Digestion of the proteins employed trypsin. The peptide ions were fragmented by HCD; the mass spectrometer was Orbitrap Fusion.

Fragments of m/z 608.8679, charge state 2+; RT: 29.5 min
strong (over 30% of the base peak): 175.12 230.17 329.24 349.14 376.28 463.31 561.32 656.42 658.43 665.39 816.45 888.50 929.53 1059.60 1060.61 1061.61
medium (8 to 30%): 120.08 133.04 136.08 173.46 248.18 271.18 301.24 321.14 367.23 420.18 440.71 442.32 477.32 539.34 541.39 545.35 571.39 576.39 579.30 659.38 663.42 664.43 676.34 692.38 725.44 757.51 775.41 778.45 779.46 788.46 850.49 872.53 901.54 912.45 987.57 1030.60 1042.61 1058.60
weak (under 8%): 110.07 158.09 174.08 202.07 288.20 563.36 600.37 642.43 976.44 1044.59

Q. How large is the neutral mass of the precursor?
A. By the relation M = (m/z − 1.00728) × 2, M is 1215.721 Da.

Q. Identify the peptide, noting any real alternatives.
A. [TMT6plex]-VLVDC[Carbamidomethyl]ILR
Match probability: 99%

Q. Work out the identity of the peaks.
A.
175.12 y1
288.20 y2
561.32 y4
676.34 y5
775.41 y6
888.50 y7
329.24 b1
442.32 b2
541.39 b3
656.42 b4
816.45 b5
929.53 b6
1042.61 b7
158.09 y1-17
271.18 y2-17
301.24 a1
788.46 a5
901.54 a6
133.04 C(cam) immonium
230.17 cleaved tag

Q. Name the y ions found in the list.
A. y1, y2, y4, y5, y6 and y7.

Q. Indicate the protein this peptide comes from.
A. Tektin-4 (TEKT4, Q8WW24), residues 268 to 275.

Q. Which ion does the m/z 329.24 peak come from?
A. The annotation at m/z 329.24 is b1, which stands for the first residue (V), charge 1+.